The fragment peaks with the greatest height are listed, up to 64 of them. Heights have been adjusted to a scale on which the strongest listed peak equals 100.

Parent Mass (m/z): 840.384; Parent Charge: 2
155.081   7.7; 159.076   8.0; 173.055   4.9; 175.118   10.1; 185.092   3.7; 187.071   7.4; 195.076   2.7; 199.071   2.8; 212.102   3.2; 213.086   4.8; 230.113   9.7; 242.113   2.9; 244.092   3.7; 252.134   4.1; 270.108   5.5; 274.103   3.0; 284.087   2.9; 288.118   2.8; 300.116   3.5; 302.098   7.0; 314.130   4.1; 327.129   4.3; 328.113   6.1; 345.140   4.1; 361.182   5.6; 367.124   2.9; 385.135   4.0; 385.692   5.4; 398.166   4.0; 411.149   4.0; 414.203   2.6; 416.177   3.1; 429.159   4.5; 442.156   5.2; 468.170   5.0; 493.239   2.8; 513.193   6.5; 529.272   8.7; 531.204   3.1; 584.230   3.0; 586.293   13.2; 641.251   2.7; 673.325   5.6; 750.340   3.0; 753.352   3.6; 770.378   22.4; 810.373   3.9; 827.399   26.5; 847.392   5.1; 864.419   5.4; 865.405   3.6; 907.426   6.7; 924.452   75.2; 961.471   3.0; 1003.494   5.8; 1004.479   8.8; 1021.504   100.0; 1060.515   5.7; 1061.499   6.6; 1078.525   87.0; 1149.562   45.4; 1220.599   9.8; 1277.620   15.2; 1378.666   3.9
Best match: DGETGAAGPPGPSGPAGER
Chance of being right: 99%
Close rivals: n/a
Modified residues: none; Chemical formula: C68H106N22O28; Intensity explained: 88%; Protein match: Collagen alpha-1(II) chain (Col2a1, P28481); Species: Mus musculus; Observed mass: 1678.753 Da; Stretches of unproven order: D1-G2, P15-A16, G17-E18
Ion assignments:
1021.504  y11
1078.525  y12
924.452  y10
1149.562  y13
827.399  y9
770.378  y8
1277.620  y15
586.293  y6
175.118  y1
1220.599  y14
230.113  int(TGA)
1004.479  y11-NH3
529.272  y5
159.076  int(TG)
155.081  int(GP)
187.071  int(GE)
302.098  b3
907.426  y10-NH3
1061.499  y12-NH3
513.193  b6-H2O
1003.494  y11-H2O
1060.515  y12-H2O
361.182  y3
673.325  y7
270.108  int(GET-H2O)
442.156  b5-H2O
173.055  b2
345.140  int(GETG)
252.134  int(GPP)
385.135  b4-H2O
810.373  y9-NH3
1378.666  y16
185.092  int(PS)
753.352  y8-NH3
212.102  int(TGA-H2O)
531.204  b6
274.103  a3
584.230  b7-H2O
242.113  int(GPS)
284.087  b3-H2O
493.239  int(PPGPSG)
288.118  int(GET)
641.251  b8-H2O
414.203  y9++

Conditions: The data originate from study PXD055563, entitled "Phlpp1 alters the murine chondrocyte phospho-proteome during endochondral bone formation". organism=Mus musculus. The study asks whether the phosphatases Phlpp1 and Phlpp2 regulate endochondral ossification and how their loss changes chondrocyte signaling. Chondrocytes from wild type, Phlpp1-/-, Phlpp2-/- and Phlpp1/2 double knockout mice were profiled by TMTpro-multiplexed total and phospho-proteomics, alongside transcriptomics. Conditions of this sample: material: chondrocytes; extract: total protein (unenriched); fraction: 06. Peptides were generated by digestion with trypsin. Mass spectrometer used: Orbitrap Fusion Lumos.